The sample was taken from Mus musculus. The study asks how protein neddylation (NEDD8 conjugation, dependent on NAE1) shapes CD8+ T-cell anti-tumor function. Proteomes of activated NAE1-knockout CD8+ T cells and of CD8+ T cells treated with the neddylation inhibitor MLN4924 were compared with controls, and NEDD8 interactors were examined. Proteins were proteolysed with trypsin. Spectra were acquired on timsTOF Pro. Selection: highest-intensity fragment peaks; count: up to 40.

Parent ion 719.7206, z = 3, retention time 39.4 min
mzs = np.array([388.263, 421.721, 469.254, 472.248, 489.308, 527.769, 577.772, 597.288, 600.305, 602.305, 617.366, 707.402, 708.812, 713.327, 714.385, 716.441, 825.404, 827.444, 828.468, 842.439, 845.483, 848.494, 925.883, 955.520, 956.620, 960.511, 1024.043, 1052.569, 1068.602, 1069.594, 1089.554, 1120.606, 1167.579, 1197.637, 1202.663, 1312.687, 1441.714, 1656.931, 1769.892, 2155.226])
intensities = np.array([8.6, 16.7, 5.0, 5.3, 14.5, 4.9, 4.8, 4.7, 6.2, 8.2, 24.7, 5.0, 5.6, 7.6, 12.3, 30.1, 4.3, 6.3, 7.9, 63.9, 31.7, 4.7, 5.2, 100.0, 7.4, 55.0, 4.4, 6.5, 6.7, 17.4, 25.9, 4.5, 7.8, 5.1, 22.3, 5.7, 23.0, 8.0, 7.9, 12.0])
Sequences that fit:
- LDDKEIQILEDEVQTLQK | 0.99
Modified residues: none
Formula: C93H157N23O35
Precursor mass error: +8.7 ppm
Intensity explained: 78%
Protein: HAUS augmin-like complex subunit 3 (Haus3, Q8QZX2)
Species: Mus musculus
Neutral mass: 2156.140 Da
Peaks accounted for:
955.520 b8+
842.439 b7+
960.511 y8+
845.483 y7+
716.441 y6+
1089.554 y9+
617.366 y5+
1441.714 b12+
1202.663 y10+
421.721 b7++
489.308 y4+
714.385 b6+
388.263 y3+
1769.892 b15+
828.468 y7-NH3+
1068.602 b9+
1312.687 b11+
472.248 b4+
1197.637 b10+
469.254 b8-H2O++
825.404 b7-NH3+